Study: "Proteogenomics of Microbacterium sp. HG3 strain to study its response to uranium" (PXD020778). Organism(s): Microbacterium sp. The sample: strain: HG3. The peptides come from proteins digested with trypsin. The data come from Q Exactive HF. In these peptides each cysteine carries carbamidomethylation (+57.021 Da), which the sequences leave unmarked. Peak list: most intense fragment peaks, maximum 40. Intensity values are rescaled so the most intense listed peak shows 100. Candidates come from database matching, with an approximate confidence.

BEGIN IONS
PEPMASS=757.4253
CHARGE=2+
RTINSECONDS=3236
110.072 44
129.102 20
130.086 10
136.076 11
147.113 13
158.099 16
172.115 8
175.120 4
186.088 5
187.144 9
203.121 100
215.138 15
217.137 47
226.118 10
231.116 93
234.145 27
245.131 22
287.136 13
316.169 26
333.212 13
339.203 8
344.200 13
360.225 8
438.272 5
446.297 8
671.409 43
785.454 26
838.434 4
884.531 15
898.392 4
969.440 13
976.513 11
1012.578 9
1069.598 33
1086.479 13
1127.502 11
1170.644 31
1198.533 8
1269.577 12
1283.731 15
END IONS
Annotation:
147.113 → y(1)
234.145 → y(2)
333.212 → y(3)
446.297 → y(4)
671.409 → y(6)
785.454 → y(7)
1012.578 → y(9)
1069.598 → y(10)
1170.644 → y(11)
1283.731 → y(12)
231.116 → b(2)
344.200 → b(3)
129.102 → y(1)-H2O
130.086 → y(1)-NH3
203.121 → a(2)
186.088 → internal GQ
187.144 → internal LT-CO
215.138 → internal LT
226.118 → internal PQ
287.136 → internal TGQ
339.203 → internal PQL
438.272 → internal PQLV
Putative peptide: MVLTGQVNPQLVSK (prob. 99%)
PTMs: none
Measured neutral mass: 1512.836 Da
Residues whose order the peaks leave open: M1-V2, Q6-V7, P9-Q10
Looks chimeric with: MLAASAAMDYEAAAK, 2+, precursor 757.36. Ions: b(2) 245.131, b(3) 316.169, y(4) 360.225, y(8) 898.392, y(9) 969.440, y(11) 1127.502, y(12) 1198.533, y(13) 1269.577